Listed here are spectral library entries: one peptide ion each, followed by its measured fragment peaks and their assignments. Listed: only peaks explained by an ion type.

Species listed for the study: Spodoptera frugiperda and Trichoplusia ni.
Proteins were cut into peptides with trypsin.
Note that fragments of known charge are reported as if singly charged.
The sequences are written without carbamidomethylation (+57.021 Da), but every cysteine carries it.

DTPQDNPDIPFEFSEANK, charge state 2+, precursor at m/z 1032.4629
120.081:6.82 immonium F
129.102:18.90 y1-H2O
130.086:5.49 y1-NH3
147.113:9.86 y1
189.087:6.78 a2
217.081:8.87 b2
243.145:4.52 y2-H2O
244.129:6.34 y2-NH3
261.155:25.17 y2
296.122:8.26 b3-H2O
326.170:9.97 int. PDI
327.129:5.43 int. DNP
332.192:21.74 y3
341.145:88.72 int. PQD
358.135:5.35 int. QDN
374.170:32.25 int. PFE
424.184:5.95 b4-H2O
455.187:64.06 int. PQDN
461.237:10.57 y4
539.209:9.20 b5-H2O
548.268:25.90 y5
653.247:4.51 b6-H2O
654.238:5.34 b6-NH3
667.266:22.84 int. PQDNPD
695.335:23.97 y6
737.312:9.35 int. PFEFSE
824.376:11.21 y7
971.444:5.02 y8
1051.476:13.29 y9-NH3
1068.498:100.00 y9
1181.582:14.89 y10
1296.606:5.23 y11
1393.661:38.26 y12
1507.700:4.85 y13
1622.731:4.71 y14
Confidence in the match: confident

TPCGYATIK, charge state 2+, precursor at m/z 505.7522
129.102:90.77 y1-H2O
130.086:76.07 y1-NH3
133.043:32.76 immonium C(cam)
136.076:25.42 immonium Y
147.113:100.00 y1
171.113:51.76 a2
199.108:16.13 b2
260.197:18.81 y2
315.112:10.04 int. PCG
361.245:24.68 y3
381.123:20.54 int. CGY
393.177:8.97 int. GYAT
432.283:13.26 y4
452.159:8.20 int. CGYA
478.175:11.15 int. PCGY
549.211:9.16 int. PCGYA
632.249:25.44 b6-H2O
650.255:12.07 b6
652.367:43.73 y6
795.376:7.79 y7-NH3
812.396:69.29 y7
909.450:72.95 y8
Confidence in the match: confident

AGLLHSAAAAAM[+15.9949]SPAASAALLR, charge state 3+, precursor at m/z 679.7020
110.072:18.36 immonium H
131.082:6.21 int. SA-CO
141.102:13.10 int. PA-CO
143.082:5.22 int. AA
159.077:5.58 int. SA
169.097:17.05 int. PA
175.119:22.01 y1
185.092:5.55 int. SP
199.181:15.20 int. LL-CO
207.080:5.02 int. M[+15.9949]S-CO
227.176:9.91 int. LL
235.075:6.96 int. M[+15.9949]S
240.134:7.86 int. PAA
242.150:7.64 b3
288.204:5.26 y2
464.298:5.24 a5
472.324:7.79 y4
492.294:8.49 b5
543.362:9.75 y5
579.326:6.88 b6
630.394:28.00 y6
650.363:8.75 b7
701.431:37.08 y7
721.399:22.50 b8
764.444:7.51 a9
772.467:29.10 y8
792.437:46.92 b9
835.479:6.98 a10
863.474:55.37 b10
869.521:100.00 y9
934.511:37.92 b11
956.554:35.30 y10
1081.552:5.44 b12
Confidence in the match: confident

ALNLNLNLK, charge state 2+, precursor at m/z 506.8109
129.102:35.26 y1-H2O
130.086:16.74 y1-NH3
147.113:30.67 y1
157.133:100.00 a2
185.128:25.60 b2
244.165:5.33 y4^2+
260.197:11.51 y2
271.174:6.20 a3
299.171:8.62 b3
342.177:15.97 int. NLN
357.213:9.25 y3-NH3
374.239:18.68 y3
455.260:10.81 int. LNLN
487.324:11.09 y4
601.367:18.89 y5
714.450:13.80 y6
811.468:9.37 y7-NH3
828.493:24.40 y7
Confidence in the match: confident

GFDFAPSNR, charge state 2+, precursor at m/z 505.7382
120.081:98.34 immonium F
158.092:6.17 y1-NH3
175.119:34.38 y1
177.102:100.00 a2
185.091:5.59 int. PS
191.118:6.09 int. FA-CO
205.097:37.55 b2
219.113:4.98 int. FA
235.107:22.14 int. FD-CO
237.127:6.34 y4^2+
263.104:25.71 int. FD
320.124:31.74 b3
456.220:18.79 y4-NH3
473.247:98.24 y4
527.256:5.11 y5-NH3
544.284:49.85 y5
691.352:45.12 y6
806.379:39.31 y7
Confidence in the match: confident

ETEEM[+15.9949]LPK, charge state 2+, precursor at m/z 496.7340
129.102:30.12 y1-H2O
130.086:14.70 y1-NH3
147.113:30.30 y1
203.103:14.89 a2
213.087:21.58 b2-H2O
226.155:18.41 y2-H2O
231.097:5.80 b2
244.166:100.00 y2
342.130:8.71 b3-H2O
357.250:16.28 y3
388.117:25.89 int. EEM[+15.9949]-H2O
406.128:9.18 int. EEM[+15.9949]
440.287:5.81 y4-CH4SO
471.173:8.34 b4-H2O
504.286:11.26 y4
569.330:9.39 y5-CH4SO
615.317:8.83 y5-H2O
633.326:23.01 y5
698.372:11.51 y6-CH4SO
744.358:9.95 y6-H2O
762.369:12.19 y6
Confidence in the match: confident